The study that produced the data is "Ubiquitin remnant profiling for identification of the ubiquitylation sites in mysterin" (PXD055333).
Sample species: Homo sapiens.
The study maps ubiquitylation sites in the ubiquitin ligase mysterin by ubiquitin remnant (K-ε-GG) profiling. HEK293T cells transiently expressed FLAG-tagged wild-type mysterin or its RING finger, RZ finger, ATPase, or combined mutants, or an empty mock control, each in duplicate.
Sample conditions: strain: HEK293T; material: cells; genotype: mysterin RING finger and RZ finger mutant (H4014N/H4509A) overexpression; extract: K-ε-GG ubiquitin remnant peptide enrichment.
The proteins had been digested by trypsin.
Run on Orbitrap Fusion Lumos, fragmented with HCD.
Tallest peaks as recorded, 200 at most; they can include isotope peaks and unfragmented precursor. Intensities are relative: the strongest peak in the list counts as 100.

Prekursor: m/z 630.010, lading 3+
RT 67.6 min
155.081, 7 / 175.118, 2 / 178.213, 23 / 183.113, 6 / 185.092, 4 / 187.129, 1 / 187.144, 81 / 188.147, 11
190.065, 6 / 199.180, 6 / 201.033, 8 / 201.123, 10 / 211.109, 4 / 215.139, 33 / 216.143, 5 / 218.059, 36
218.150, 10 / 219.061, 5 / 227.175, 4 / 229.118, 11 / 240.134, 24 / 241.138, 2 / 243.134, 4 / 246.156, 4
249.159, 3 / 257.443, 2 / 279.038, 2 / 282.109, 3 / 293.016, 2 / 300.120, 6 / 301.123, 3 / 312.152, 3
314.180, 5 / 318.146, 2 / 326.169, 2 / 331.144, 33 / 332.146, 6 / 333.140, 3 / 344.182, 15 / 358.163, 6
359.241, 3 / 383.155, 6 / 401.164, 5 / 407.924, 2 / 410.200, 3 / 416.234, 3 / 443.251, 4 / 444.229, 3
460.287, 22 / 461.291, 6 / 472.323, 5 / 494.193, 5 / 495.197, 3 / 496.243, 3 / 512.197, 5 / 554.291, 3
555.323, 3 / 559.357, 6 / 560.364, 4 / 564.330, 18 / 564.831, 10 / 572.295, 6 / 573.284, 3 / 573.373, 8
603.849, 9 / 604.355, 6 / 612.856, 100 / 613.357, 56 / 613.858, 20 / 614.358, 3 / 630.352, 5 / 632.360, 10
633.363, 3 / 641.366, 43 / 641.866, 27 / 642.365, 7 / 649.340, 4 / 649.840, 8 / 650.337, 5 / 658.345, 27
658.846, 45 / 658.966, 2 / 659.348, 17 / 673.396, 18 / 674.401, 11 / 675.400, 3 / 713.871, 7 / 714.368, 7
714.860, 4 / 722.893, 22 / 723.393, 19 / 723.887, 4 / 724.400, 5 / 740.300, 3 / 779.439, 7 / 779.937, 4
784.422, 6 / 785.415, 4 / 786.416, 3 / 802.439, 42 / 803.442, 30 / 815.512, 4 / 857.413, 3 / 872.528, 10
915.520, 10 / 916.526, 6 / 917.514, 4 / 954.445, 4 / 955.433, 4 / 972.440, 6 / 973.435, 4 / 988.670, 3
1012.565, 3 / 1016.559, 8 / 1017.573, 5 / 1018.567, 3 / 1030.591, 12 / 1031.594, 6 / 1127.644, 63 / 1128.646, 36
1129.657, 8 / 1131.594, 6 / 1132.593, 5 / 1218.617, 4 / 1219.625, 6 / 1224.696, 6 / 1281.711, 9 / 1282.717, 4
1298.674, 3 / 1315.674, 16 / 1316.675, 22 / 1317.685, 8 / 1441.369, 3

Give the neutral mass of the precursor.
Mass (neutral) 1887.008 Da, computed as (m/z − 1.00728) × 3.

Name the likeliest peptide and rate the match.
GC(+57.02)LLYGPPGTGK(+114.04)TLLAR
How sure: very high

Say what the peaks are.
175.118 y1; 246.156 y2; 359.241 y3; 472.323 y4; 573.373 y5; 815.512 y6; 872.528 y7; 1030.591 y9; 1127.644 y10; 564.330 y10 2+; 1224.696 y11; 612.856 y11 2+; 1281.711 y12; 641.366 y12 2+; 722.893 y13 2+; 779.439 y14 2+; 218.059 b2; 331.144 b3; 444.229 b4; 555.323 y10-H2O 2+; 603.849 y11-H2O 2+; 632.360 y12-H2O 2+; 190.065 a2; 416.234 a4; 318.146 internal YGP; 410.200 internal PPGTG; 219.061 b2 13C; 332.146 b3 13C; 564.831 y10 2+ 13C; 604.355 y11-H2O 2+ 13C; 613.357 y11 2+ 13C; 613.858 y11 2+ 13C2; 614.358 y11 2+ 13C3; 641.866 y12 2+ 13C; 642.365 y12 2+ 13C2; 723.393 y13 2+ 13C; 779.937 y14 2+ 13C; 1031.594 y9 13C; 1128.646 y10 13C; 1129.657 y10 13C2; 1282.717 y12 13C

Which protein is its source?
26S proteasome regulatory subunit 10B (PSMC6, P62333), residues 169 to 185.

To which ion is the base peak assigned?
m/z 612.856, ion y11 2+, the last 11 residues (PPGTGKTLLAR), charge 2+.